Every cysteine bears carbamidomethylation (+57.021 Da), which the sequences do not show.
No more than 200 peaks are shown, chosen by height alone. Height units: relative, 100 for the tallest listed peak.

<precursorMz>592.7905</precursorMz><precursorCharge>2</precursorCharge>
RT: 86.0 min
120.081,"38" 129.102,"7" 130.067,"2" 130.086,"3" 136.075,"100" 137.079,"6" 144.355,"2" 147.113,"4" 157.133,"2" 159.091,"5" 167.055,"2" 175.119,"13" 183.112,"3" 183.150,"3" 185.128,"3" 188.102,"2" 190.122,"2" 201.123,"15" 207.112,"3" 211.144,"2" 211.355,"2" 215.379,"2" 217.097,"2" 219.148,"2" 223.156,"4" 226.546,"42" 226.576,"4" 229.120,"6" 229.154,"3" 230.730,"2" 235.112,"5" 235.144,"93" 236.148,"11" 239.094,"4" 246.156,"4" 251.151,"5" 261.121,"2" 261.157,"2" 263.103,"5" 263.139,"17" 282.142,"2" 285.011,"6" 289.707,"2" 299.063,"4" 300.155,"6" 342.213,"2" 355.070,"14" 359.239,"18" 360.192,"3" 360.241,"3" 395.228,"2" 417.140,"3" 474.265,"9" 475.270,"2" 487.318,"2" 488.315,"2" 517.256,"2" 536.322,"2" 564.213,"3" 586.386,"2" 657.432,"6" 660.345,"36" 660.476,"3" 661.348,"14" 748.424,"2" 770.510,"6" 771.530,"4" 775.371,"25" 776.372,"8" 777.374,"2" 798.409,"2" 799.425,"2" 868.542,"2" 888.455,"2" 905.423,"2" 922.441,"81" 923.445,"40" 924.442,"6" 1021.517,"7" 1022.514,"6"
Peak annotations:
y1+ 175.119
y2+ 246.156
y3+ 359.239
y4+ 474.265
y5+ 660.345
y6+ 775.371
y7+ 922.441
y8+ 1021.517
b2+ 263.139
y3-NH3+ 342.213
y7-NH3+ 905.423
a2+ 235.144
LA-CO internal 157.133
LA internal 185.128
DL-CO internal 201.123
DL internal 229.120
FD internal 263.103
DLA internal 300.155
DWD internal 417.140
imm. F 120.081
imm. Y 136.075
imm. W 159.091
imm. Y isotope 137.079
a2+ isotope 236.148
y3+ isotope 360.241
y4+ isotope 475.270
y5+ isotope 661.348
y6+ isotope 776.372
y6+ 2nd isotope 777.374
y7+ isotope 923.445
y7+ 2nd isotope 924.442
y8+ isotope 1022.514
Matches:
  YVFDWDLAR 99%
Molecular formula: C57H77N13O15 | Calculated mass: 1183.5662 Da | Precursor error: +0.2 ppm | Intensity explained: 76% | Bond coverage: 8 of 8 | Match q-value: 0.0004 | Source protein: Transglycosylase SLT domain-containing protein (CBS1_01175, A0ABX5QU52) | Location: 132-140 | Species: Fervidobacterium changbaicum | Order not fixed by the main ion series: none

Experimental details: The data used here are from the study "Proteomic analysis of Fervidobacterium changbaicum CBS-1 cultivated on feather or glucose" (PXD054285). The sample material stems from Fervidobacterium changbaicum. Conditions of this sample: strain: CBS-1; genome: CP026721. The protease here was trypsin. Source instrument: Orbitrap Exploris 480.